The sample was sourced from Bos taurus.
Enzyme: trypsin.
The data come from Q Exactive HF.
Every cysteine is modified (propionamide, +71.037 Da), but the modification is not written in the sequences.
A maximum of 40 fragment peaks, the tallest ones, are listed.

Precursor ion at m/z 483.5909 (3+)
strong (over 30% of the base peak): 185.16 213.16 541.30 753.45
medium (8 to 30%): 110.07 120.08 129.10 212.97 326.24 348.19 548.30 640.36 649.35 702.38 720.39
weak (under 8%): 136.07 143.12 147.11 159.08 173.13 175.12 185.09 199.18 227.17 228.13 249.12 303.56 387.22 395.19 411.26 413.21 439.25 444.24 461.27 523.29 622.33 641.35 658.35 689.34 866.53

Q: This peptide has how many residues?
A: 14 residues.

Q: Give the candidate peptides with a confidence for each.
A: ETLLNSAATSLNSK, firm

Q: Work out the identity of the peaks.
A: 129.10: y1-H2O, 147.11: y1, 348.19: y3, 439.25: b4-H2O, 444.24: y4-NH3, 461.27: y4, 548.30: y5, 649.35: y6, 658.35: b6, 702.38: y7-H2O, 720.39: y7

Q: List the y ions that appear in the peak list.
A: y1, y3, y4, y5, y6 and y7.

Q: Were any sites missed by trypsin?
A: No, none.

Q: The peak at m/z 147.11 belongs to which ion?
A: That peak, m/z 147.11, is y1: the last residue (K), charge 1+.